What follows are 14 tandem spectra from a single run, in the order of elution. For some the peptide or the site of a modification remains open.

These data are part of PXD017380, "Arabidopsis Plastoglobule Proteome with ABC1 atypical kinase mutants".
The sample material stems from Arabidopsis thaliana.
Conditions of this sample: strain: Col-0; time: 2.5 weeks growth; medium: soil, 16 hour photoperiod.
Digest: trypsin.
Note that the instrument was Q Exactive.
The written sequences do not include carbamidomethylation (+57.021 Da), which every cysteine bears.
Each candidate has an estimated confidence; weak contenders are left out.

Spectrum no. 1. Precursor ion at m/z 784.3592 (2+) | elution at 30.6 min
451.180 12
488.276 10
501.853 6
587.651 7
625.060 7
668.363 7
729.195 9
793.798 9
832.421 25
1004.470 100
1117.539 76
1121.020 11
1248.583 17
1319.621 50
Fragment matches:
y4	488.276
y8	832.421
y10	1004.470
y11	1117.539
y12	1248.583
y13	1319.621
Proposed sequence: TM[+15.9949]AMIGDGATDLEAR
Certainty: strong, 90%
Competing matches: none close
Modifications: oxidation on M2; Precursor error: +1.3 ppm; Intensity explained: 80%

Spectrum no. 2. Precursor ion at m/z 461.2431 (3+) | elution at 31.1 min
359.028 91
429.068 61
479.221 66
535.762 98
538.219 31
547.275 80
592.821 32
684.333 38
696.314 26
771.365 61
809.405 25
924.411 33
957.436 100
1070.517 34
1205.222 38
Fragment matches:
y5	547.275
y6	684.333
y7	771.365
y8	957.436
y8++	479.221
y9	1070.517
y9++	535.762
Proposed sequence: TPILWSHGIDDK
Certainty: strong, 90%
Competing matches: none close
Modifications: none; Precursor error: +2.7 ppm; Intensity explained: 59%

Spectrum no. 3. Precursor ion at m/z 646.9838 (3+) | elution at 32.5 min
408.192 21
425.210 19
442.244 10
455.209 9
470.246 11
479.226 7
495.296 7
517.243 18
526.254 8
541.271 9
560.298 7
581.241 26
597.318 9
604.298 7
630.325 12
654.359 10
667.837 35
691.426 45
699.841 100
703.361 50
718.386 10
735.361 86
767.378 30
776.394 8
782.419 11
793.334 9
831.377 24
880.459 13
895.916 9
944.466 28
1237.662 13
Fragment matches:
y5	581.241
y7	831.377
y8	944.466
y12++	699.841
y13++	735.361
y16+++	604.298
b6	541.271
b8	767.378
y5-CH4SO	517.243
y6-CH4SO	630.325
y12-CH4SO++	667.837
y13-CH4SO++	703.361
Proposed sequence: AGNNIAPEEVLHIGDSM[+15.9949]R
Certainty: strong, 90%
Competing matches: none close
Modifications: oxidation on M17; Precursor error: +1.6 ppm; Intensity explained: 64%

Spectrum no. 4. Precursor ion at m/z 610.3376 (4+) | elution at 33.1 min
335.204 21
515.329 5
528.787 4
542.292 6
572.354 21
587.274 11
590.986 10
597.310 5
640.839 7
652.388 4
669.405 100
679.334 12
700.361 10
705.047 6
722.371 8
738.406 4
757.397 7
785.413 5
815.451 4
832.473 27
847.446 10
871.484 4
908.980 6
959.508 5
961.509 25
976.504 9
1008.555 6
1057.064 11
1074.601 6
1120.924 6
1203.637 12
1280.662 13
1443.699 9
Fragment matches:
y4	515.329
y5	572.354
y6	669.405
y6++	335.204
y7	832.473
y8	961.509
y9	1074.601
y10	1203.637
y6-NH3	652.388
y7-NH3	815.451
y9-H2O++	528.787
Proposed sequence: VQVPAKWNPSKEIEYPGQVLR
Certainty: strong, 90%
Competing matches: none close
Modifications: none; Precursor error: +3.9 ppm; Intensity explained: 58%

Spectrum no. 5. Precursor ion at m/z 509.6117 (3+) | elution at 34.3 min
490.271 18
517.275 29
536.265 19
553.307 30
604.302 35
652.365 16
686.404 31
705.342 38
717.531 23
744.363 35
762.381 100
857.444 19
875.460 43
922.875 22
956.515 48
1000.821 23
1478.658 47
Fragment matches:
y4	517.275
y5	604.302
y6	705.342
y7	762.381
y8	875.460
b5	553.307
b6	652.365
y7-H2O	744.363
y8-H2O	857.444
y9-H2O	956.515
b5-NH3	536.265
Proposed sequence: ELNPVVLGTSNDLR
Certainty: strong, 90%
Competing matches: none close
Modifications: none; Precursor error: +2.1 ppm; Intensity explained: 72%

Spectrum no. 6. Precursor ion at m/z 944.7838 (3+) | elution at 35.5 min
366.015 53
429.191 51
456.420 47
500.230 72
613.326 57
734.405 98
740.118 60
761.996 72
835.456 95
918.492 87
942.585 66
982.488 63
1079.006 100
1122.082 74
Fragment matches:
y7	734.405
y8	835.456
y9	982.488
b5	500.230
b6	613.326
y9-CH4SO	918.492
Proposed sequence: ALEEGIEAYDKM[+15.9949]QNELM[+15.9949]TATNSLTK
Certainty: weak, 60%
Competing matches: none close

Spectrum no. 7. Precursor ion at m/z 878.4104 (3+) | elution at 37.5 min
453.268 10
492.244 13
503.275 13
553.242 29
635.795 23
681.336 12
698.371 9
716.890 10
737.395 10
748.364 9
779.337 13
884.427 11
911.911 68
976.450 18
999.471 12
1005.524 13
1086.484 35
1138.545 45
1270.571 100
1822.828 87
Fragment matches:
y4	492.244
y8	884.427
y9	999.471
y10	1086.484
y12	1270.571
y12++	635.795
y17	1822.828
y17++	911.911
b9	1005.524
internal PPGWD	553.242
Proposed sequence: GDWPNIKPPGWDPSSDTGPHPQFT
Certainty: strong, 90%
Competing matches: none close
Modifications: none; Precursor error: +4.2 ppm; Intensity explained: 72%

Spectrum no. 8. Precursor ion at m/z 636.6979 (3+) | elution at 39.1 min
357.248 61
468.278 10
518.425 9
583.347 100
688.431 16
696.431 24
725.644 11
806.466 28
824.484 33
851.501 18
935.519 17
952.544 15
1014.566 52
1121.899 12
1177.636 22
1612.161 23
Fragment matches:
y3	357.248
y5	583.347
y6	696.431
y7	824.484
y8	952.544
y4-H2O	468.278
y7-H2O	806.466
y8-NH3	935.519
Proposed sequence: GLLGQATTTLQQLPEPIK
Certainty: strong, 90%
Competing matches: none close
Modifications: none; Precursor error: -0.5 ppm; Intensity explained: 64%

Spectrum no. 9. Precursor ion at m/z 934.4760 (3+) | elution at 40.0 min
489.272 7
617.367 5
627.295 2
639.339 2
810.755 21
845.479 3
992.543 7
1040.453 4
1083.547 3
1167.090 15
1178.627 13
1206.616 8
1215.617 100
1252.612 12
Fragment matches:
y5	489.272
y6	617.367
y8	845.479
y9	992.543
y10	1178.627
y11++	639.339
y22++	1167.090
y23++	1215.617
y23-H2O++	1206.616
Proposed sequence: TGNVPPAGSVSAEDELVWFLDKPASSK
Certainty: strong, 90%
Competing matches: none close
Modifications: none; Precursor error: +5.1 ppm; Intensity explained: 79%

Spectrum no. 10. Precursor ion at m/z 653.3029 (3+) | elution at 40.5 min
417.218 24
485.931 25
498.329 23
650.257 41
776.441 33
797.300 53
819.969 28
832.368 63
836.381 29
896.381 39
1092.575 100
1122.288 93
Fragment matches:
y6	650.257
y7	797.300
y8	896.381
y8-CH4SO	832.368
internal LVM[+15.9949]G	417.218
Proposed sequence: TCNDVVFLLVM[+15.9949]GDESDK
Certainty: weak, 60%
Competing matches: none close

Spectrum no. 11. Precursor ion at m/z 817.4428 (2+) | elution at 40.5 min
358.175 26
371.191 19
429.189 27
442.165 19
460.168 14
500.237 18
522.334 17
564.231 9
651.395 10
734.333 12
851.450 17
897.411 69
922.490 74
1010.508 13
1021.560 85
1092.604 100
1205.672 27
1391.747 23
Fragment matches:
y4	522.334
y7	851.450
y8	922.490
y9	1021.560
y10	1092.604
y11	1205.672
y13	1391.747
internal DALA	371.191
Proposed sequence: LEDALAVAEAEYLVK
Certainty: very strong, 99%
Competing matches: none close
Modifications: none; Precursor error: +6.1 ppm; Intensity explained: 63%

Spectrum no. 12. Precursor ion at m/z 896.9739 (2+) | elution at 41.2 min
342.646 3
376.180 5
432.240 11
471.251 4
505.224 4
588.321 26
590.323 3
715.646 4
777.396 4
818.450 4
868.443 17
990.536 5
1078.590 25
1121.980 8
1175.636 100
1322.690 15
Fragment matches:
y8	868.443
y10	1078.590
y11	1175.636
y11++	588.321
y12	1322.690
b4	471.251
Proposed sequence: LEIDFPPLPSSISSYK
Certainty: strong, 90%
Competing matches: none close
Modifications: none; Precursor error: +2.1 ppm; Intensity explained: 78%

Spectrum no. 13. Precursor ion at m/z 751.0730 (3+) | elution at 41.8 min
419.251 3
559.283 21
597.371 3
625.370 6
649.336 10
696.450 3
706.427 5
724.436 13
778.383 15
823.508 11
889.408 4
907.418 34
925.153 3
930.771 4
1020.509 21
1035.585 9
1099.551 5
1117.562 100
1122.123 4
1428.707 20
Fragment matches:
y5	649.336
y6	778.383
y7	907.418
y8	1020.509
y9	1117.562
y9++	559.283
y12	1428.707
b7	625.370
b8	724.436
b9	823.508
b11	1035.585
y7-H2O	889.408
y9-H2O	1099.551
b8-H2O	706.427
a7	597.371
Proposed sequence: AVGVQGLVVPDVPLEETEMLR
Certainty: very strong, 99%
Competing matches: none close
Modifications: none; Precursor error: +1.9 ppm; Intensity explained: 94%

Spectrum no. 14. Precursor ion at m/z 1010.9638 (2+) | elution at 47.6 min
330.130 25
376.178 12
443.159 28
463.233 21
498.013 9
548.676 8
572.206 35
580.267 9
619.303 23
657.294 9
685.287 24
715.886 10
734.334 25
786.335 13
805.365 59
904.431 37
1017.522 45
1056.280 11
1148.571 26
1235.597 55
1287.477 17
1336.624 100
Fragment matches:
y3	376.178
y6	619.303
y7	734.334
y8	805.365
y9	904.431
y10	1017.522
y11	1148.571
y12	1235.597
y13	1336.624
b4	443.159
b5	572.206
b6	685.287
b7	786.335
a6	657.294
internal AEE	330.130
Proposed sequence: [-17.0265]-QMAEEITSMLVADGVSNDK
Certainty: very strong, 99%
Competing matches: none close
Modifications: cyclisation to pyroglutamate on the N-terminus; Precursor error: +0.1 ppm; Intensity explained: 86%